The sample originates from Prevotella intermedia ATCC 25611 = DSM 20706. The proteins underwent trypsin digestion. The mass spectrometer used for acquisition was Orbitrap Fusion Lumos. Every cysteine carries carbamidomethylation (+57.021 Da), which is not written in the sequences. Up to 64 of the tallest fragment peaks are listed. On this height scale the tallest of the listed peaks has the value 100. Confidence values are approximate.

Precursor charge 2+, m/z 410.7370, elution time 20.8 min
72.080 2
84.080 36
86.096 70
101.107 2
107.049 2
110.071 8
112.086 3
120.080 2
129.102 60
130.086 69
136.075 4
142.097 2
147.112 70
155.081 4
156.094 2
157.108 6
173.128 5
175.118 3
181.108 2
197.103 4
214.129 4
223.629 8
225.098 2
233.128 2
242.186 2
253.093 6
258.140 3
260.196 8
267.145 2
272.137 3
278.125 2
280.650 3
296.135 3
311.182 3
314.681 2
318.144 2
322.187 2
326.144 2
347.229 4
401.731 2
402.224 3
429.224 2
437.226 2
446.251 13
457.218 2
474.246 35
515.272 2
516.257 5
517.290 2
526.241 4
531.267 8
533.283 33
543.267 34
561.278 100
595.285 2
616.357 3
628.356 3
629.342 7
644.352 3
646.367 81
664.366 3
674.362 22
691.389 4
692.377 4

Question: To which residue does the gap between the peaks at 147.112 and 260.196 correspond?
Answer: It works out to 113.084, which fits leucine or isoleucine (L/I) (residue mass 113.084).

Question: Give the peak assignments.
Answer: y(1)+ (147.112); y(2)+ (260.196); y(3)+ (347.229); y(6)+ (664.366); b(2)+ (214.129); b(3)+ (311.182); b(4)+ (474.246); b(5)+ (561.278); b(6)+ (674.362); y(1)-H2O+ (129.102); y(1)-NH3+ (130.086); y(2)-H2O+ (242.186); b(2)-NH3+ (197.103); b(4)-NH3+ (457.218); b(5)-H2O+ (543.267); b(5)-H2O++ (272.137); a(4)+ (446.251); a(5)+ (533.283); a(6)+ (646.367); p-H2O++ (401.731); p-NH3++ (402.224); GP internal (155.081); GPY internal (318.144); Imm-K-NH3 (84.080); Imm-L/I (86.096); Imm-K (101.107); Imm-R-NH3 (112.086); Imm-Y (136.075)

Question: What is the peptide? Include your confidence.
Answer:
#1 RGPYSIK (secure)